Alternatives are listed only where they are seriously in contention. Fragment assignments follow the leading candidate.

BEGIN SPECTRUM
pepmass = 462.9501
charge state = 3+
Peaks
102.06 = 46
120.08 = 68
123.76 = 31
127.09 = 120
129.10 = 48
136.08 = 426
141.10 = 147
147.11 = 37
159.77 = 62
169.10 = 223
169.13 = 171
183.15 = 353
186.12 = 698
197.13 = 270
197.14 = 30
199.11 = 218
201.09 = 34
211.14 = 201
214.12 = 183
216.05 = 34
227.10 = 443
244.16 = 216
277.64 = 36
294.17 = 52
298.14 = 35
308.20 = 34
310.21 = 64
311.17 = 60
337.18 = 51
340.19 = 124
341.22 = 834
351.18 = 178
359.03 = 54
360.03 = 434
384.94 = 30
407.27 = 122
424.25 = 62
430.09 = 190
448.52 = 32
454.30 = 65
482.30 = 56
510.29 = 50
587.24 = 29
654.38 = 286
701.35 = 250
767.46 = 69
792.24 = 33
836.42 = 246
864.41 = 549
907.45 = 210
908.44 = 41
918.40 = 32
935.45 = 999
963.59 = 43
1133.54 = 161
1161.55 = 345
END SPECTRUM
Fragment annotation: 147.11 is y1 +K; 244.16 is y2 +P; 341.22 is y3 +P; 454.30 is y4 +L; 654.38 is y6 +AE; 767.46 is y7 +I; 963.59 is y9 +PV; 482.30 is y9^2; 214.12 is b2 +NV; 311.17 is b3 +P; 424.25 is b4 +L; 129.10 is y1-H2O; 186.12 is a2; 308.20 is internal-PLP; 310.21 is internal-VPL; 340.19 is internal-ELP; 407.27 is internal-VPLP; 510.29 is internal-PVIAE; 102.06 is Imm-E
Candidate sequences:
1) NVPLPVIAELPPK 0.99
Modified residues: none; Elemental formula: C66H111N15O17; Calculated monoisotopic mass: 1385.8282 Da; Precursor error: +0.2 ppm; Share of listed intensity explained: 31%; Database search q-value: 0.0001; Observed mass: 1385.828 Da

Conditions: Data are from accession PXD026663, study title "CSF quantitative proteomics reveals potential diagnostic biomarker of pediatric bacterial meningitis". Material from Homo sapiens was analysed. Sample conditions: material: cerebrospinal fluid. Proteins were cut into peptides with trypsin. Instrument | Q Exactive. Fragment peaks have been charge-reduced to 1+ wherever their charge could be determined.